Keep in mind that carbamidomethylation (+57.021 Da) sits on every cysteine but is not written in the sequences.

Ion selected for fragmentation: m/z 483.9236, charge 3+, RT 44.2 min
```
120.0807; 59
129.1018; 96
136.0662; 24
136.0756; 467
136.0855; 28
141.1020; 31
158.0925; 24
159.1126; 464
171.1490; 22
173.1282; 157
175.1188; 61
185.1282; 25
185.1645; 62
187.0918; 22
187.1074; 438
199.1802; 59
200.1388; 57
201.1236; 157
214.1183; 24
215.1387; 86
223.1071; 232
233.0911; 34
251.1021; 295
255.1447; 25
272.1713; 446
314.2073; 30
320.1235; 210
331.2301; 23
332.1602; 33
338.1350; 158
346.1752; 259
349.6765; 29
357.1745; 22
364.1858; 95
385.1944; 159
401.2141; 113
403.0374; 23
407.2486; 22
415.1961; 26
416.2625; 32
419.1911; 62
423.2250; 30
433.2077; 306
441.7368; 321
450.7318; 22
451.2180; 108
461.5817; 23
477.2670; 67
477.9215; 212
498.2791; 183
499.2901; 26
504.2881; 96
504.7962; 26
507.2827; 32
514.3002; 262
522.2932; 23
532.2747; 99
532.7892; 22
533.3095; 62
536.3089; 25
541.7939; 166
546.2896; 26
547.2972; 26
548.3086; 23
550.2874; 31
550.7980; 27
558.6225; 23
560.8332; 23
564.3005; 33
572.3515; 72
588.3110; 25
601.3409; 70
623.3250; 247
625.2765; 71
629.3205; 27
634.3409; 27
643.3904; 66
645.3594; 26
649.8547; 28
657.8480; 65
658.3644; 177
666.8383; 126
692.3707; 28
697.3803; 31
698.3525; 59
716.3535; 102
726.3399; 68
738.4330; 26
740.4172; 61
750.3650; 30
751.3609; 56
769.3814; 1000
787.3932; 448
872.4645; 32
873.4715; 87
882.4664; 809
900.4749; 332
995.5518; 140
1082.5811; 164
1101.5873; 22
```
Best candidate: VSYSILASDLEPR
Reliability: very strong, 99%
Competing matches: none
Modified residues: none
Precursor error: -1.5 ppm
Explained intensity: 78%
Order not shown by the fragments: V1-S2
Peaks accounted for:
136.0756 → imm(Y)
158.0925 → y1-NH3
159.1126 → a2
173.1282 → internal SI-CO
175.1188 → y1
185.1282 → internal LA
187.1074 → b2
201.1236 → internal SI
223.1071 → internal SY-CO
233.0911 → internal SY-H2O
251.1021 → internal SY
255.1447 → y2-NH3
272.1713 → y2
314.2073 → internal SIL
320.1235 → internal SYS-H2O
332.1602 → b3-H2O
338.1350 → internal SYS
346.1752 → internal YSI-H2O
349.6765 → y6-H2O++
364.1858 → internal YSI
385.1944 → y7-H2O++
401.2141 → y3
419.1911 → b4-H2O
441.7368 → y8-H2O++
451.2180 → internal SYSI
477.2670 → internal YSIL
477.9215 → prec-H2O+++
498.2791 → y9-H2O++
507.2827 → y9++
514.3002 → y4
522.2932 → a5
532.2747 → b5-H2O
541.7939 → y10-H2O++
550.2874 → b5
550.7980 → y10++
623.3250 → y11-H2O++
629.3205 → y5
645.3594 → b6-H2O
666.8383 → y12-H2O++
698.3525 → y6-H2O
716.3535 → y6
769.3814 → y7-H2O
787.3932 → y7
882.4664 → y8-H2O
900.4749 → y8
995.5518 → y9-H2O
1082.5811 → y10-H2O

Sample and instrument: Sampled organism(s): Homo sapiens. The proteins were cleaved with trypsin. Fragmented by HCD.